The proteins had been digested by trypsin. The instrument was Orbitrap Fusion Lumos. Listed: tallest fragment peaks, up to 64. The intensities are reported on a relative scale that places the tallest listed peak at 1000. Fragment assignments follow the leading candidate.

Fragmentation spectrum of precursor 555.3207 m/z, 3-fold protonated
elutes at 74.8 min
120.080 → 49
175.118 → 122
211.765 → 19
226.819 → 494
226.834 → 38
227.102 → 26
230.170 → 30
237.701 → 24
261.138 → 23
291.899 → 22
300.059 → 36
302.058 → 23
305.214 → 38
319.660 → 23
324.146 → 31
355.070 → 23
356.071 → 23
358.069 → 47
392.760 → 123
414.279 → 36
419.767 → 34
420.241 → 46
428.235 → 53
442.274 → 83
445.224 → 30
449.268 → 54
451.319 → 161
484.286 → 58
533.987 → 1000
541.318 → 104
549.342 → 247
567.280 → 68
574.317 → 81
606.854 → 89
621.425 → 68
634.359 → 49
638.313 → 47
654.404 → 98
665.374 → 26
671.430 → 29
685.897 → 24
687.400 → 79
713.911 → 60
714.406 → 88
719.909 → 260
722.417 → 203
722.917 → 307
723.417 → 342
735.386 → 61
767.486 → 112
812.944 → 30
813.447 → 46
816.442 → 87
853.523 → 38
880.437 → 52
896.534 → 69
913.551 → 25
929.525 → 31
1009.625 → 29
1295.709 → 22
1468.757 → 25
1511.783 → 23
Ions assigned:
175.118 y1 +R
671.430 y5
392.760 y6^2 +L
913.551 y7 +E
549.342 y9^2 +AL
606.854 y10^2 +D
567.280 b2 +[+304.2071]-M[+15.9949]D
638.313 b3 +A
880.437 b5 +LE
428.235 y3-NH3
541.318 y4-NH3
654.404 y5-NH3
767.486 y6-NH3
896.534 y7-NH3
574.317 b3-CH4SO
687.400 b4-CH4SO
816.442 b5-CH4SO
929.525 b6-CH4SO
533.987 precursor-CH4SO^3
305.214 tag ion
Sequence: [+304.2071]-M[+15.9949]DALELLINRR (almost certain, 99%)
Modified residues: a TMTpro tag on the N-terminus and oxidation on M1
Elemental formula: C65[13C]7H127N19[15N]2O21S
Theoretical neutral mass: 1662.9412 Da
Precursor mass error: -0.5 ppm
Matched intensity: 45%
Cleavages seen: 7 of 10
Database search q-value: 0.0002
Order taken from the database: L7-R10